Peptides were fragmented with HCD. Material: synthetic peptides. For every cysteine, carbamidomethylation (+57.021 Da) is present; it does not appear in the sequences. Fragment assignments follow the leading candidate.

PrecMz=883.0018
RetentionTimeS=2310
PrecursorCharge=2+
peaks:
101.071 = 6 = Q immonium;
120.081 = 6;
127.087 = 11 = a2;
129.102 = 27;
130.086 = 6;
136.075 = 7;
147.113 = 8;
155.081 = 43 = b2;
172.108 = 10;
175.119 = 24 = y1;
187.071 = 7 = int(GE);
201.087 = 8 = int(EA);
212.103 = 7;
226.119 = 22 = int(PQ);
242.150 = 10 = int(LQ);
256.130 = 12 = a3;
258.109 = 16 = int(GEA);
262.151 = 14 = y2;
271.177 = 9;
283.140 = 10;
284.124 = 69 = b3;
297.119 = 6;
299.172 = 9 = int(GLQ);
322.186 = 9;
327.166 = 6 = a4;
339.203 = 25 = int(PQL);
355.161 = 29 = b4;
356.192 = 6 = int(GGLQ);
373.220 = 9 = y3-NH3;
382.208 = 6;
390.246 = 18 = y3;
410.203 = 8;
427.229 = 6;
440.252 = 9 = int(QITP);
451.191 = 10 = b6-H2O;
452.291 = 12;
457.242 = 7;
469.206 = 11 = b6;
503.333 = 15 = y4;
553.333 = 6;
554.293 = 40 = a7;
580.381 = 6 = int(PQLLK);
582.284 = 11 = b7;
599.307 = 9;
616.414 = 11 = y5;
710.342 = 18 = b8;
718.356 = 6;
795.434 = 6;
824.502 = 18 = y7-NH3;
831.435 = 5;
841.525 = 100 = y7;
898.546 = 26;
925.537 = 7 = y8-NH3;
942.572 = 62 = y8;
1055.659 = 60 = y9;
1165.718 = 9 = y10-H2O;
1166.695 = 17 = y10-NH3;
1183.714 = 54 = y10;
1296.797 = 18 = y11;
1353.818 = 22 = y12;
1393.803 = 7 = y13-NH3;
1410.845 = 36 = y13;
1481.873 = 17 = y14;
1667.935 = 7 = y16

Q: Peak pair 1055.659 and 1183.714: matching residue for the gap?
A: They sit 128.055 apart, and that matches glutamine (Q) (residue mass 128.059).

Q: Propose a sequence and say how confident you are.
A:
- PGEAGGLQITPQLLKSR (99%)

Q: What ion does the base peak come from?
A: m/z 841.525 corresponds to y7, i.e. the last 7 residues (PQLLKSR), charge 1+.

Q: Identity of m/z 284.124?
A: Ion: b3. m/z: 284.124. Corresponds to the first 3 residues (PGE), charge 1+.

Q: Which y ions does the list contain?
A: y1, y2, y3, y4, y5, y7, y8, y9, y10, y11, y12, y13, y14 and y16.